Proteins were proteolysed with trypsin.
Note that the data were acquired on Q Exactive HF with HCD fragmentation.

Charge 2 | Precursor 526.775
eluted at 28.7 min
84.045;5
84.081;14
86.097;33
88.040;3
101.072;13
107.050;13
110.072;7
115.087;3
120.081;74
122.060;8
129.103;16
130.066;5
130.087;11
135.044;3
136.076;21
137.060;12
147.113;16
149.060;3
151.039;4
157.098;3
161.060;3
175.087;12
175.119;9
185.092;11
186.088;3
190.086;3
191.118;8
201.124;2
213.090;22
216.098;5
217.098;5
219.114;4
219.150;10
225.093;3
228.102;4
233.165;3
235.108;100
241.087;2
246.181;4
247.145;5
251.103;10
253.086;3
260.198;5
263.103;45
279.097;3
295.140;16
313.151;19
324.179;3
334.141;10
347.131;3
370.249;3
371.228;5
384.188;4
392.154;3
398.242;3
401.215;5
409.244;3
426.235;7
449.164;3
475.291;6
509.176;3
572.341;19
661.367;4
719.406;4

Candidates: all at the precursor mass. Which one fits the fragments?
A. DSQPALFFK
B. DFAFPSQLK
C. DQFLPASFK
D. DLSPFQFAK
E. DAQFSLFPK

Choose B, DFAFPSQLK.

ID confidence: confident
Fragment matches:
y1+: 147.113
y2+: 260.198
y4+: 475.291
y5+: 572.341
y6+: 719.406
b2+: 263.103
b3+: 334.141
y1-H2O+: 129.103
y1-NH3+: 130.087
y3-NH3+: 371.228
a1+: 88.040
a2+: 235.108
int(PS-CO): 157.098
int(PS): 185.092
int(FA-CO): 191.118
int(SQ): 216.098
int(FA): 219.114
int(PSQ-H2O): 295.140
int(PSQ): 313.151
int(PSQL): 426.235
imm. Q-NH3: 84.045
imm. K-NH3: 84.081
imm. L/I: 86.097
imm. Q: 101.072
imm. F: 120.081